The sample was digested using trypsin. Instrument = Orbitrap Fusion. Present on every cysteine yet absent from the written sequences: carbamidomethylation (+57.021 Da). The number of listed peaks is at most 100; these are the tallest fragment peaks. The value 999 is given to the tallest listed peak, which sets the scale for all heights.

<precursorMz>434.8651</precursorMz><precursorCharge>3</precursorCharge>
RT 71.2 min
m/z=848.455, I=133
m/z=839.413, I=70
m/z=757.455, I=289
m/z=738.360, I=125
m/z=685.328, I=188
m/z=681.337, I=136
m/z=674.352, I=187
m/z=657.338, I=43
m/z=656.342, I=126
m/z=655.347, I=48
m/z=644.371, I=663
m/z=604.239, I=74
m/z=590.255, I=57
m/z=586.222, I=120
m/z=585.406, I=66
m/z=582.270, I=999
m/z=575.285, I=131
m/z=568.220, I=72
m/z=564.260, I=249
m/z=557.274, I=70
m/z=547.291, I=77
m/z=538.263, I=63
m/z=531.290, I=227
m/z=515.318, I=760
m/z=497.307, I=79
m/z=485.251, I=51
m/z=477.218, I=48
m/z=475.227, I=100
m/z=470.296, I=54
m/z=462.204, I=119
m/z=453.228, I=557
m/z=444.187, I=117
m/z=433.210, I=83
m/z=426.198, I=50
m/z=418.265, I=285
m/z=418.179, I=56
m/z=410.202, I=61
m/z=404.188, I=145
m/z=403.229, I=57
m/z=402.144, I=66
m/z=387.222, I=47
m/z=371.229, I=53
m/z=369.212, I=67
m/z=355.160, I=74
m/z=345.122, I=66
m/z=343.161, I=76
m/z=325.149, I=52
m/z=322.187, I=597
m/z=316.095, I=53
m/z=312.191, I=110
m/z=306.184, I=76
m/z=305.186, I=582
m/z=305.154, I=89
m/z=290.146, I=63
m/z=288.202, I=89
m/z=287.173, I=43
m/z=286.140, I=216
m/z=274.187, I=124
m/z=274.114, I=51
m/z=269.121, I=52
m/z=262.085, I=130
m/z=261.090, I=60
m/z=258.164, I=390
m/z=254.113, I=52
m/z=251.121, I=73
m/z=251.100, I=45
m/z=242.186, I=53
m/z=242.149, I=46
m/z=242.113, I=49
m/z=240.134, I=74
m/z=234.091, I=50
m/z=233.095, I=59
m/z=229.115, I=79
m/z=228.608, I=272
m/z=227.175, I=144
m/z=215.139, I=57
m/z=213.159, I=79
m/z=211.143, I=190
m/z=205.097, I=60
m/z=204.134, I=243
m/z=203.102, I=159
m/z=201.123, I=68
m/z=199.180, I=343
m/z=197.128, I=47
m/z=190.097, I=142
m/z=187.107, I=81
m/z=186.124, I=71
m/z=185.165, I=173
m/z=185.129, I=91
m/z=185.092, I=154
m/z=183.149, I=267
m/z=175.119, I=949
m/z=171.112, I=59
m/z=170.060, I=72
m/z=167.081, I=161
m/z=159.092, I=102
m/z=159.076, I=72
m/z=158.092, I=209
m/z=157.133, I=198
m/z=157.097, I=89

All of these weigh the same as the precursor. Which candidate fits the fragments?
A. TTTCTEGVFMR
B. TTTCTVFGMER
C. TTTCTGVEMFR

TTTCTGVEMFR, choice C. Matched b and y ions by option: 5 for A, 4 for B and 8 for C.

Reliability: high
Peak assignments: 582.270 = y4 | 175.119 = y1 | 322.187 = y2 | 453.228 = y3 | 564.260 = y4-H2O | 286.140 = b3-H2O | 158.092 = y1-NH3 | 203.102 = b2 | 185.092 = b2-H2O | 681.337 = y5 | 738.360 = y6 | 604.239 = b6-H2O | 839.413 = y7